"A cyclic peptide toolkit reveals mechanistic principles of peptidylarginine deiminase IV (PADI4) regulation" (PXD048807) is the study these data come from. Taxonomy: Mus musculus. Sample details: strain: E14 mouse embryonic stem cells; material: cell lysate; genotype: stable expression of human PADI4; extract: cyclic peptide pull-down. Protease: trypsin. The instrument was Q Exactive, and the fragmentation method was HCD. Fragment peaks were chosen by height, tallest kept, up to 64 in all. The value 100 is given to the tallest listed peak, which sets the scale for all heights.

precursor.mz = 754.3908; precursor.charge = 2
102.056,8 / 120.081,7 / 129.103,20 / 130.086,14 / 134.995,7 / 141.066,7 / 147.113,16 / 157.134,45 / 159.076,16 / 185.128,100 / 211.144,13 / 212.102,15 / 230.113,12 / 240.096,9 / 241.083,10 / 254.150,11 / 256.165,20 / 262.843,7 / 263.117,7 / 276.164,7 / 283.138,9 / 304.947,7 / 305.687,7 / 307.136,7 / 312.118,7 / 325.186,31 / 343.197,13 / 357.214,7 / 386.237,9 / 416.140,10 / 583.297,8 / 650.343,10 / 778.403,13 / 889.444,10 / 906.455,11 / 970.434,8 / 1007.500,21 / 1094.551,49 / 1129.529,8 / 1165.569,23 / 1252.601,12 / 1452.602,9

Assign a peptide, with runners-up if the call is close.
1. LAASASTQQFQEVK - 0.99

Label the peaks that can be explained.
y1 = 147.113, y5 = 650.343, y6 = 778.403, y7 = 906.455, y8 = 1007.500, y9 = 1094.551, y10 = 1165.569, y10^2 = 583.297, y11 = 1252.601, b2 = 185.128, b3 = 256.165, b4 = 343.197, y1-H2O = 129.103, y1-NH3 = 130.086, y3-H2O = 357.214, y7-NH3 = 889.444, b4-H2O = 325.186, a2 = 157.134, int. AS-H2O = 141.066, int. AS = 159.076, int. TQ-H2O = 212.102, int. TQ = 230.113, imm E = 102.056, imm F = 120.081

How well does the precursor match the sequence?
Calculated m/z 754.3912 implies an error of -0.5 ppm.

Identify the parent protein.
Kinesin-like protein KIF20A (Kif20a, P97329), residues 678 to 691.